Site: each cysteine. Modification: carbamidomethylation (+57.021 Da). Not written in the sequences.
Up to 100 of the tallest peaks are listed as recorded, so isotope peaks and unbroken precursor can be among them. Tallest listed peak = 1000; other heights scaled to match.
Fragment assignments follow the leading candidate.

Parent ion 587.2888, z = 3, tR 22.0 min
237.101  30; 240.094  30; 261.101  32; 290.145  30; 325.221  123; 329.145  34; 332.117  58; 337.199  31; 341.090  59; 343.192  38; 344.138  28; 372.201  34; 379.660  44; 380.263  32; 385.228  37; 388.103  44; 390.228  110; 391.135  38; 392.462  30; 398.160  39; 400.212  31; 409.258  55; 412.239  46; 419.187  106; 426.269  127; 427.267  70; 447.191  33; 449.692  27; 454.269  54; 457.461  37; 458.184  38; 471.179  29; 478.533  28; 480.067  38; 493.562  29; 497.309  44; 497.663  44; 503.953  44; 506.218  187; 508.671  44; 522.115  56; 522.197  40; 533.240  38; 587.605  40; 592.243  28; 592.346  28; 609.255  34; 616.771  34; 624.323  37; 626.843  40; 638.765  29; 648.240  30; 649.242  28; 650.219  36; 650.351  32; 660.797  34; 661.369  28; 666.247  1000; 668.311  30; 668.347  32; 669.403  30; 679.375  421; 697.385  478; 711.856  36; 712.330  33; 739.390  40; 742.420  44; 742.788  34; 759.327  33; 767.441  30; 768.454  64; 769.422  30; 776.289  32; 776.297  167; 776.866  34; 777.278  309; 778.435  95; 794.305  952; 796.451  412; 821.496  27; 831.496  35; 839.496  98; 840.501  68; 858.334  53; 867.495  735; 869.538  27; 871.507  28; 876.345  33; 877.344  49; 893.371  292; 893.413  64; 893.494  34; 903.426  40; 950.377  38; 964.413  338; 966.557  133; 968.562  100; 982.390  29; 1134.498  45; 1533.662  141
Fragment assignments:
- 290.15: y2
- 325.22: b3
- 419.19: y3
- 426.27: b4
- 447.19: y7++
- 506.22: y4
- 592.35: b6-H2O
- 648.24: y5-H2O
- 666.25: y5
- 679.38: b7-H2O
- 697.39: b7
- 768.45: a8
- 776.30: y6-H2O
- 777.28: y6-NH3
- 778.44: b8-H2O
- 794.31: y6
- 796.45: b8
- 839.50: a9
- 840.50: a9 isotope
- 867.50: b9
- 876.35: y7-NH3
- 893.37: y7
- 964.41: y8
- 966.56: b10
Suggested sequence: KPVTPSSVAVQCSEDR
Estimated probability: 99%
Theoretical neutral mass: 1758.8570 Da
Neutral mass: 1758.845 Da
Order taken from the database: K1-V3, P5-S7, D15-R16

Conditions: Digest: trypsin. Mass spectrometer used: timsTOF Pro.